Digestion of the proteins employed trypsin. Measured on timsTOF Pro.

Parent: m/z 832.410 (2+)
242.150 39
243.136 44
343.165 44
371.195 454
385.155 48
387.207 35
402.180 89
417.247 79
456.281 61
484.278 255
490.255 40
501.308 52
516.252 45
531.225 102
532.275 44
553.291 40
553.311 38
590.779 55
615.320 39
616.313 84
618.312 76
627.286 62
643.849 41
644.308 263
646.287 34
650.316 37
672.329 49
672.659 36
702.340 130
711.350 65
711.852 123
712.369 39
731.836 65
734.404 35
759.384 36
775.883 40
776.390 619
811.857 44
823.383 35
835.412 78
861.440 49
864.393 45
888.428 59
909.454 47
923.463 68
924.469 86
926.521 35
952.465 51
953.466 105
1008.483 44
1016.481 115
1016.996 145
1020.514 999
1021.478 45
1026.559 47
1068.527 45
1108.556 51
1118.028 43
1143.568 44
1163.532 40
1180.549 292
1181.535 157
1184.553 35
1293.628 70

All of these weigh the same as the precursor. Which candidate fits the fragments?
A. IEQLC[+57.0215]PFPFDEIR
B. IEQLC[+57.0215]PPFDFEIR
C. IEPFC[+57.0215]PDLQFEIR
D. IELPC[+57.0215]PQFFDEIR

It is A, IEQLC[+57.0215]PFPFDEIR.

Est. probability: 0.99
Explained peaks:
1020.51  y8
776.39  y6
371.20  b3
1180.55  y9
644.31  b5
484.28  b4
702.34  y11-H2O^2+
531.23  internal EQLC[+57.0215]
402.18  internal QLC[+57.0215]
616.31  a5
417.25  y3
1293.63  y10
923.46  y7
711.35  y11^2+
627.29  b5-NH3
456.28  a4
888.43  b7
590.78  y9^2+
243.14  b2
532.28  y4
775.88  y12^2+
1163.53  y9-NH3
242.15  internal QL